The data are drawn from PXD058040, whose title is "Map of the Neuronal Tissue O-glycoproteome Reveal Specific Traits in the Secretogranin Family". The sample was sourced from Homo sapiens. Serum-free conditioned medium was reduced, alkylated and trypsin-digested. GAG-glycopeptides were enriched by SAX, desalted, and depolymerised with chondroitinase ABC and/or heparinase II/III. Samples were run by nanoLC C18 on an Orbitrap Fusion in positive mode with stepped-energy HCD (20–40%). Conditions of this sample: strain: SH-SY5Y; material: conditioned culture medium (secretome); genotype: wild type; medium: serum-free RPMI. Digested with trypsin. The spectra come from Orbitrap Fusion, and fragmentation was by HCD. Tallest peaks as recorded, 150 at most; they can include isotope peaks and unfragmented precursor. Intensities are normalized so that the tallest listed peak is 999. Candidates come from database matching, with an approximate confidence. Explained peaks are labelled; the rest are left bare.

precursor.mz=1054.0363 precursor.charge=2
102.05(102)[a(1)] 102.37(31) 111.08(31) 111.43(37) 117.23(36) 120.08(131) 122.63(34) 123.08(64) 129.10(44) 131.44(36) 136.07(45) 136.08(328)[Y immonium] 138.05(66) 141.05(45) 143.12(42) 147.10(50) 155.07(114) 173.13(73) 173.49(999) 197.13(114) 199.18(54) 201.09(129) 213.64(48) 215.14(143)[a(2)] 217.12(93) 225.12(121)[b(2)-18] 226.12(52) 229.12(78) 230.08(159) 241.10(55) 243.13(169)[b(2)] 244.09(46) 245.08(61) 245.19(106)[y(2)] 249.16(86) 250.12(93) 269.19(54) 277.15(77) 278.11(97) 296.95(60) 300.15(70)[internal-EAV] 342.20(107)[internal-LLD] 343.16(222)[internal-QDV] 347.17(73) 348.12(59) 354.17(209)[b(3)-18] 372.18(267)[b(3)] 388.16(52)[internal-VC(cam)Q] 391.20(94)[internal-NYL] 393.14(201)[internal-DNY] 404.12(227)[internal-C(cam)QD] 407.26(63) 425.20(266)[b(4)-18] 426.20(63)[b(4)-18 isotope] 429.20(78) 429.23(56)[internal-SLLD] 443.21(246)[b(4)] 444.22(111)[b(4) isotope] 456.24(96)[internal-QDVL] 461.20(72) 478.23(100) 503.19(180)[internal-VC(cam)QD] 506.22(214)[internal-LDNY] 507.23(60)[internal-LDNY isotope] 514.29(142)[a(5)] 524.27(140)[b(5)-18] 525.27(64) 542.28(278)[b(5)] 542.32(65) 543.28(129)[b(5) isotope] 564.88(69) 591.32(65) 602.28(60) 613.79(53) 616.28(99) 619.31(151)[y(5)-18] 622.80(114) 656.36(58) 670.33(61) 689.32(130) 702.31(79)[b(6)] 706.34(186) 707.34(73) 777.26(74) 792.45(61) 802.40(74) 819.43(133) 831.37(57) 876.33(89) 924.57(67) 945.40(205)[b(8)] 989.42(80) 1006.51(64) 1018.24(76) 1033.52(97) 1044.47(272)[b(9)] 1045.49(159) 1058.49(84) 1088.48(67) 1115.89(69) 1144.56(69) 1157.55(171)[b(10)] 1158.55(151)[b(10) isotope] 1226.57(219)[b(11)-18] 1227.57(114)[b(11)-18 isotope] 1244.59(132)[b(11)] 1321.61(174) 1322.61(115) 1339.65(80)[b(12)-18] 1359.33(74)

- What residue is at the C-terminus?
  L/I, leucine or isoleucine.

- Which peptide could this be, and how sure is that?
  1. ELEAVC(cam)QDVLSLLDNYLI [99%]

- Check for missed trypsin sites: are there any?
  The peptide contains none.